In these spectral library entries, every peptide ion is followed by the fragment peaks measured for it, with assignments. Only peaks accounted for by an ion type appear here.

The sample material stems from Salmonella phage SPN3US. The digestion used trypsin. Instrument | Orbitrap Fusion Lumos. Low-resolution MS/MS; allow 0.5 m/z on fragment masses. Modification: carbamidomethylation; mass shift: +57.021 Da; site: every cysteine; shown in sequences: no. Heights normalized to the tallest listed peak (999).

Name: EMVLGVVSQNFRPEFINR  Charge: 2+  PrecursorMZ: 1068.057
> 175.2/999 y(1)
> 261.2/636 b(2)
> 272.2/275 y(2)-17
> 289.2/362 y(2)
> 342.2/640 b(3)-18
> 360.1/614 b(3)
> 402.2/287 y(3)
> 473.1/272 b(4)
> 502.3/346 a(5)
> 530.2/310 b(5)
> 549.3/510 y(4)
> 629.3/359 b(6)
> 704.6/322 y(11)^2
> 775.4/670 y(6)
Match probability: 0.99

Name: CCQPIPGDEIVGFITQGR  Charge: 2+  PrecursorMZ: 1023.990
> 120.2/265 imm F
> 175.2/416 y(1)
> 303.2/252 b(2)-18
> 321.1/999 b(2)
> 431.1/274 b(3)-18
> 449.1/981 b(3)
> 461.3/422 y(4)
> 529.2/216 b(4)-17
> 546.2/260 b(4)
> 631.3/249 a(5)
> 659.2/393 b(5)
> 695.3/305 y(13)^2
> 778.4/345 y(7)
> 877.5/289 y(8)
> 878.4/202 y(8) iso1
> 1388.5/355 y(13)
Match probability: 0.99

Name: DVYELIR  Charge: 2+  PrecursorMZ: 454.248
> 136.1/300 imm Y
> 175.1/139 y(1)
> 187.1/999 a(2)
> 215.1/131 b(2)
> 271.2/38 y(2)-17
> 288.1/58 y(2)
> 384.2/31 y(3)-17
> 401.2/248 y(3)
> 402.3/11 y(3) iso1
> 512.3/27 y(4)-18
> 530.2/318 y(4)
> 531.2/26 y(4) iso1
> 676.3/24 y(5)-17
> 693.3/918 y(5)
> 694.3/57 y(5) iso1
Match probability: 0.99